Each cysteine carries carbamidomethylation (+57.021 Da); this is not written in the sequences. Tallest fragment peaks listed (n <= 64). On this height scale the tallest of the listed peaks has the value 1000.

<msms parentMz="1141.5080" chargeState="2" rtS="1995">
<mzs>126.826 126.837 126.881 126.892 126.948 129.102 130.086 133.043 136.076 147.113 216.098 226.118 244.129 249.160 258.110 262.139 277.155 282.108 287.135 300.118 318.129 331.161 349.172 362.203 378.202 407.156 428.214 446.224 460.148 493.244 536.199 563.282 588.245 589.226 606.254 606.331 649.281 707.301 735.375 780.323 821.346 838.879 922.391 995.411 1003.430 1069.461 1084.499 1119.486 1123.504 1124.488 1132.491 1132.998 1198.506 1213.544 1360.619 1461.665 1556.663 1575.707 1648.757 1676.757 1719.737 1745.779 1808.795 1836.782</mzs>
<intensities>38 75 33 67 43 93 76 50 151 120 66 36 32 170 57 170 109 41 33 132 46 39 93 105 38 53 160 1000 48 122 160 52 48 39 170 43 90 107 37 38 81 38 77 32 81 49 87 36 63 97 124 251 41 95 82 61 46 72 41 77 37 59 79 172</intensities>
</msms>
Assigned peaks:
y1 +K	147.113
y2 +D	262.139
y3 +S	349.172
y4 +P	446.224
y5 +C	606.254
y6 +T	707.301
y7 +N	821.346
y8 +T	922.391
y9 +F	1069.461
y10 +E	1198.506
y13 +SRD	1556.663
y14 +Y	1719.737
y17^2+ +TNA	1003.430
b2 +YL	277.155
b3 +T	378.202
b5 +NA	563.282
b9	1084.499
b10 +E	1213.544
b11 +F	1360.619
b12 +T	1461.665
b13 +N	1575.707
b14 +T	1676.757
b14^2+	838.879
b15 +C	1836.782
y1-H2O	129.102
y1-NH3	130.086
y2-H2O	244.129
y3-H2O	331.161
y4-H2O	428.214
y5-H2O	588.245
y5-NH3	589.226
a2	249.160
a14	1648.757
a15	1808.795
p-H2O^2+	1132.491
p-NH3^2+	1132.998
internal TN	216.098
internal PSD-H2O	282.108
internal TNA	287.135
internal PSD	300.118
internal CPSD	460.148
C(cam) immonium	133.043
Y immonium	136.076
Shortlist:
  YLTNAYSRDEFTNTCPSDK [99%]
Mods: only the fixed ones
Elemental formula: C97H144N26O36S
Precursor mass error: +2.5 ppm
Backbone bonds with an ion: 14 of 18
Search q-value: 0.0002
Order not fixed by the main ion series: Y1-L2, N4-A5, S7-D9

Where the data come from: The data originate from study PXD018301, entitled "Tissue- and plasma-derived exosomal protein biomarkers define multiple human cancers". The study covers Homo sapiens and Mus musculus. Recorded for this sample: strain: 4T1 (breast cancer cell line); material: exosomes from cell culture supernatant; extract: sequential ultracentrifugation, tryptic digest. Proteins were subjected to digestion with trypsin. These are HCD spectra.